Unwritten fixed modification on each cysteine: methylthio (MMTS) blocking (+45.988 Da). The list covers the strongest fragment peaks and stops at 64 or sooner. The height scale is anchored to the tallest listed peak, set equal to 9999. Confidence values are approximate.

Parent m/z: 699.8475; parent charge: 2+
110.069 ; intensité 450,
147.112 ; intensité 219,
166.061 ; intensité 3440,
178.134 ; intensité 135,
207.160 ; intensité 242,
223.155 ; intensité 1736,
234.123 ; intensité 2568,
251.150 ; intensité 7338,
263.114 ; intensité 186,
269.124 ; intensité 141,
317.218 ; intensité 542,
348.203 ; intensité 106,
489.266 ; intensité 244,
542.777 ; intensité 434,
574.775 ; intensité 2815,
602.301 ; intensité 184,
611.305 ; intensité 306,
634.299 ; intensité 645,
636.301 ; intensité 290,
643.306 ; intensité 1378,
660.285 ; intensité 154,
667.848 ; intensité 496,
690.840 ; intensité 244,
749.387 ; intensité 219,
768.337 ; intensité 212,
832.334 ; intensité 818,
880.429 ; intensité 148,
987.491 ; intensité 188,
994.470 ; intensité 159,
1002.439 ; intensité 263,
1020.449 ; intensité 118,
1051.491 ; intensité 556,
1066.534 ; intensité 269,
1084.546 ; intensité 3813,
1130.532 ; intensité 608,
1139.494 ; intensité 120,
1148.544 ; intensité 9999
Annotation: 147.112 is y1+, 317.218 is y3+, 489.266 is y5+, 636.301 is y6+, 749.387 is y7+, 880.429 is y8+, 994.470 is y9+, 1051.491 is y10+, 1148.544 is y11+, 574.775 is y11++, 643.306 is y12++, 251.150 is b2+, 348.203 is b3+, 1139.494 is b11+, 987.491 is y10-CH4SO+, 1084.546 is y11-CH4SO+, 542.777 is y11-CH4SO++, 611.305 is y12-CH4SO++, 223.155 is a2+, 667.848 is precursor-CH4SO++, 690.840 is precursor-H2O++, 269.124 is PGN internal, 660.285 is PGNMLM(ox) internal, 110.069 is imm H
Interpretation: IHPGNMLM(ox)GN(deam)GLK (prob. 95%)
Formula: C59H99N17O18S2
Calculated mass: 1397.6795 Da
Mass error: +0.6 ppm
Explained intensity: 77%
Neutral mass: 1397.680 Da
Stretches of unproven order: G9-N10

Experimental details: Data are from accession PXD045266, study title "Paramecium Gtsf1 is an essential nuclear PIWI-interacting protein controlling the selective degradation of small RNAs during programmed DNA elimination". The sample under study is from Paramecium triaurelia. Conditions of this sample: strain: 51; material: whole cells; time: about 1.5 h before onset of autogamy; extract: anti-FLAG immunoprecipitation. Digestion of the proteins employed trypsin. Data were collected on LTQ Orbitrap Elite.